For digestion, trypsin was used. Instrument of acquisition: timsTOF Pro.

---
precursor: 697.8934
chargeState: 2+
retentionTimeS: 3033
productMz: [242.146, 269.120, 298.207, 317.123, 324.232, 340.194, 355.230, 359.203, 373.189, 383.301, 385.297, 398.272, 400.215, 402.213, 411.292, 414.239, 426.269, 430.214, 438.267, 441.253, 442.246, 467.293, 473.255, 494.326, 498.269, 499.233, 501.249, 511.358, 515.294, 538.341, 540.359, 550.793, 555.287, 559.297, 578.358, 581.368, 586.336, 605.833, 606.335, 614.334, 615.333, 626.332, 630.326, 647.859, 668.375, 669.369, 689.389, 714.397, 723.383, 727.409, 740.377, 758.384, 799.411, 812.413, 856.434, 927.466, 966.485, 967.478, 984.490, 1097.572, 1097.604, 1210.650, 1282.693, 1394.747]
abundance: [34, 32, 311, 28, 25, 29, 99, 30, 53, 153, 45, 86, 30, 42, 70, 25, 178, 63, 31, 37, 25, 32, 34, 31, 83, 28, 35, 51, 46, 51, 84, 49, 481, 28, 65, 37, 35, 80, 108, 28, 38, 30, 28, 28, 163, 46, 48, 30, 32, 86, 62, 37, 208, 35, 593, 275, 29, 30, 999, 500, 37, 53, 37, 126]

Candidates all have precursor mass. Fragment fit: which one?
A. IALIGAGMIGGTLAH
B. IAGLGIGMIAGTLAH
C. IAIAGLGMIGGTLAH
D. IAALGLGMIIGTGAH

Best fit: A
In terms of matched b and y ions, the counts are 16 for A, 7 for B, 14 for C and 9 for D.

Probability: 99%
Interpreted peaks:
ion	m/z
y11	984.490
y9	856.434
y12	1097.572
y6	555.287
b3	298.207
y10	927.466
y8	799.411
y7	668.375
a4	383.301
y13(2+) M+1	606.335
ALIG internal	355.230
b8	727.409
y5	498.269
y13(2+)	605.833
b4	411.292
b7-18	578.358
AGMI internal	373.189
y13	1210.650
p-17(2+)	689.389
y4	441.253
y8(2+)	400.215
y3	340.194
y11-18	966.485